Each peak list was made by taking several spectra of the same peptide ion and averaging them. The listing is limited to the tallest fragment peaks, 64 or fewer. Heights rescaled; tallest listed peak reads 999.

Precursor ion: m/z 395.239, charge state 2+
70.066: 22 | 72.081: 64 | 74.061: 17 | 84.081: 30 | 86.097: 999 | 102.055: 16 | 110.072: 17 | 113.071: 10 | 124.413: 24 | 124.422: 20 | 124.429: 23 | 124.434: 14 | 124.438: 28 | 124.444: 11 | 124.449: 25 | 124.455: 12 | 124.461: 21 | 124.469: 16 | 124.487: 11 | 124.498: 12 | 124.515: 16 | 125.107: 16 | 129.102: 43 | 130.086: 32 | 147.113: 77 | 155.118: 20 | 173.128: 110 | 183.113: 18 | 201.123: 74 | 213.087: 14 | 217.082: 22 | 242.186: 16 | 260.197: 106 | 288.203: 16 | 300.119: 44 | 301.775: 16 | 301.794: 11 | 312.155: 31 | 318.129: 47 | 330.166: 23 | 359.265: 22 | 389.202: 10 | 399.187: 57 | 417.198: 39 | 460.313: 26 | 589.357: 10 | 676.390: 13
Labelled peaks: 147.11 = y1 +K, 260.20 = y2 +I, 359.27 = y3 +V, 460.31 = y4 +T, 589.36 = y5 +E, 676.39 = y6 +S, 201.12 = b2 +LS, 330.17 = b3 +E, 129.10 = y1-H2O, 130.09 = y1-NH3, 242.19 = y2-H2O, 183.11 = b2-H2O, 312.16 = b3-H2O, 173.13 = a2, 217.08 = internal SE, 300.12 = internal SET-H2O, 318.13 = internal SET, 417.20 = internal SETV, 72.08 = immonium V, 74.06 = immonium T, 84.08 = immonium K-NH3, 86.10 = immonium L/I, 102.06 = immonium E
Likeliest peptide: LSETVIK
How sure: very strong, 99%
PTMs: none; Theoretical neutral mass: 788.4644 Da; Explained intensity: 81%; Bonds covered: 6 of 6; Protein: Valine--pyruvate aminotransferase (avtA, P09053); Residues: 301-307; Species: Escherichia coli

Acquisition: The sample was obtained from Escherichia coli. The method of fragmentation was HCD.